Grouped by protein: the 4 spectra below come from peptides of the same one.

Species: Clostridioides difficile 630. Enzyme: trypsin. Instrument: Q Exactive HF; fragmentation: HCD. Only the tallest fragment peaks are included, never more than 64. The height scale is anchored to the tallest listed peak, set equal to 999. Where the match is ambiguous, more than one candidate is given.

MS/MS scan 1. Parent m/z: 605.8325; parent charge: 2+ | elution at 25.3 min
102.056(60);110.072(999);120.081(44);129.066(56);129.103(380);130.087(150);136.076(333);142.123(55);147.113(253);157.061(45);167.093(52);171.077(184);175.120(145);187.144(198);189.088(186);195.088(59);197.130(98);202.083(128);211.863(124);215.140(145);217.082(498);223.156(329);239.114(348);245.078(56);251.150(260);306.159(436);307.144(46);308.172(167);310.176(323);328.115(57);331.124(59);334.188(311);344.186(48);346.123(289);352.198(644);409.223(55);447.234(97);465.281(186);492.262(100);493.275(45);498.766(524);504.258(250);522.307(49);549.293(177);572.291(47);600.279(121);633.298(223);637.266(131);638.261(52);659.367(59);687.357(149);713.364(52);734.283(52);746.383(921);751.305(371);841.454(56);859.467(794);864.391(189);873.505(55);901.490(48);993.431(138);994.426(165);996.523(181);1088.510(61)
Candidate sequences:
  ITHILEGHYK - 0.99
Fragment ions:
* 102.056 = E immonium
* 110.072 = H immonium
* 129.103 = y1-H2O
* 130.087 = y1-NH3
* 136.076 = Y immonium
* 147.113 = y1
* 167.093 = int(GH-CO)
* 187.144 = a2
* 195.088 = int(GH)
* 197.130 = b2-H2O
* 215.140 = b2
* 223.156 = int(HI-CO)
* 239.114 = int(TH)
* 251.150 = int(HI)
* 310.176 = y2
* 334.188 = b3-H2O
* 352.198 = b3
* 447.234 = y3
* 465.281 = b4
* 493.275 = int(HILE)
* 498.766 = y8++
* 504.258 = y4
* 549.293 = y9++
* 633.298 = y5
* 746.383 = y6
* 841.454 = y7-H2O
* 859.467 = y7
* 901.490 = b8
* 996.523 = y8

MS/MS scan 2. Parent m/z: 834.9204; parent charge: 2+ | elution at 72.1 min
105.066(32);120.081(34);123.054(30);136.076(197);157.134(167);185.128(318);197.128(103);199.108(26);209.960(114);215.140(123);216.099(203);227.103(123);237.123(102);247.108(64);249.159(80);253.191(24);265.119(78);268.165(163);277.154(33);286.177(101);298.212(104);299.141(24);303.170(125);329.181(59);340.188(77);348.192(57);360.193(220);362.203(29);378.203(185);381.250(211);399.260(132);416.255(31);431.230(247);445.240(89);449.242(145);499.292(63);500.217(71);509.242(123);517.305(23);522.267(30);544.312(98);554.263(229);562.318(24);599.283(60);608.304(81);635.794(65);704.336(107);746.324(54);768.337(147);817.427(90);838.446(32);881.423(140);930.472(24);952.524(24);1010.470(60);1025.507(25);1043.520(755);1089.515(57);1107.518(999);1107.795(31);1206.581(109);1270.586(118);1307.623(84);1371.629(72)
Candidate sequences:
  LAITYPEIC[+57.0215]VM[+15.9949]QSK - 0.99
Fragment ions:
* 136.076 = Y immonium
* 157.134 = a2
* 185.128 = b2
* 197.128 = int(IT-H2O)
* 199.108 = int(PE-CO)
* 215.140 = int(IT)
* 216.099 = int(QS)
* 227.103 = int(PE)
* 237.123 = int(TY-CO)
* 247.108 = int(TY-H2O)
* 265.119 = int(TY)
* 268.165 = int(AIT-H2O)
* 286.177 = int(AIT)
* 298.212 = b3
* 340.188 = int(PEI)
* 360.193 = int(ITY-H2O)
* 362.203 = y3
* 378.203 = int(ITY)
* 381.250 = b4-H2O
* 399.260 = b4
* 445.240 = y4-CH4SO
* 449.242 = int(AITY)
* 500.217 = int(PEIC[+57.0215])
* 509.242 = y4
* 522.267 = y9-CH4SO++
* 544.312 = b5-H2O
* 554.263 = y9++
* 562.318 = b5
* 599.283 = int(PEIC[+57.0215]V)
* 608.304 = y5
* 635.794 = y10++
* 704.336 = y6-CH4SO
* 746.324 = int(PEIC[+57.0215]VM[+15.9949])
* 768.337 = y6
* 817.427 = y7-CH4SO
* 881.423 = y7
* 1010.470 = y8
* 1043.520 = b9-H2O
* 1089.515 = y9-H2O
* 1107.518 = y9
* 1206.581 = y10-CH4SO
* 1270.586 = y10
* 1307.623 = y11-CH4SO
* 1371.629 = y11

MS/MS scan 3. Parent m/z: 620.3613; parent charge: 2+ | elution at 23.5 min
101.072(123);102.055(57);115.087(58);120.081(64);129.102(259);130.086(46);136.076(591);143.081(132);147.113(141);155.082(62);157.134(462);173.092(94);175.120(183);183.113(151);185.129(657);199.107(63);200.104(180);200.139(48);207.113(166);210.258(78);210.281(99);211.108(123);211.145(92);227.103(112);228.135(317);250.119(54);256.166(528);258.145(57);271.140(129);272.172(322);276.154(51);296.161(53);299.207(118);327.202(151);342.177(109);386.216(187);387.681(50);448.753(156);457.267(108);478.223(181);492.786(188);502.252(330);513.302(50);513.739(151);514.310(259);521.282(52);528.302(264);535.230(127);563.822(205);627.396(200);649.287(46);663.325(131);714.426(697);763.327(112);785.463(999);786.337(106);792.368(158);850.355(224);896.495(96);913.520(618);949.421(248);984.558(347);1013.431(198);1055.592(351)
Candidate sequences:
  LAAAQASIKNPR - 0.99
Fragment ions:
* 101.072 = Q immonium
* 115.087 = int(AA-CO)
* 143.081 = int(AA)
* 157.134 = a2
* 175.120 = y1
* 185.129 = b2
* 200.104 = int(AQ)
* 256.166 = b3
* 271.140 = int(AAQ)
* 272.172 = y2
* 299.207 = a4
* 327.202 = b4
* 342.177 = int(AAAQ)
* 386.216 = y3
* 448.753 = y8-NH3++
* 457.267 = y8++
* 492.786 = y9++
* 514.310 = y4
* 528.302 = y10++
* 563.822 = y11++
* 627.396 = y5
* 714.426 = y6
* 785.463 = y7
* 896.495 = y8-NH3
* 913.520 = y8
* 984.558 = y9
* 1055.592 = y10

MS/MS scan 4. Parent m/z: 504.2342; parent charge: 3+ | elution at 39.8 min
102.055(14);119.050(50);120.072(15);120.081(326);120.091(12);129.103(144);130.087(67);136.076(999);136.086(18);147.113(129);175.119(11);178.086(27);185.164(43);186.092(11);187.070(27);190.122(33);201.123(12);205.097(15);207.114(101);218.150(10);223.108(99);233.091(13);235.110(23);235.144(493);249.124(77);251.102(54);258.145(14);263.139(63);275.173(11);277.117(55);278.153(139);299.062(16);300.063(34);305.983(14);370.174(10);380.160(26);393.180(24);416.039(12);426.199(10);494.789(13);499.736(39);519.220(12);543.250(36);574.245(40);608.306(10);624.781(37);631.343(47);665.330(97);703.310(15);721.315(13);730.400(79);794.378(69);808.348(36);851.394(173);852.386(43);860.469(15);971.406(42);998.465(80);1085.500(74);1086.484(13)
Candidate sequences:
  YVYSFGEGSKDMK - 0.99
Fragment ions:
* 102.055 = E immonium
* 120.081 = F immonium
* 129.103 = y1-H2O
* 130.087 = y1-NH3
* 136.076 = Y immonium
* 147.113 = y1
* 187.070 = int(GE)
* 205.097 = int(FG)
* 207.114 = int(SF-CO)
* 223.108 = int(YS-CO)
* 233.091 = int(YS-H2O)
* 235.110 = int(SF)
* 235.144 = a2
* 251.102 = int(YS)
* 263.139 = b2
* 278.153 = y2
* 393.180 = y3
* 426.199 = b3
* 499.736 = y9++
* 543.250 = y10++
* 608.306 = y5
* 624.781 = y11++
* 665.330 = y6
* 794.378 = y7
* 851.394 = y8
* 998.465 = y9
* 1085.500 = y10

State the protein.
Pyruvate, phosphate dikinase (ppdK, Q181Z4).

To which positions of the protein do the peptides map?
YVYSFGEGSKDMK (5-17), ITHILEGHYK (308-317), LAITYPEICVMQSK (670-683), LAAAQASIKNPR (864-875).

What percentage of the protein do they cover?
They account for 49 of the protein's 875 residues (6%).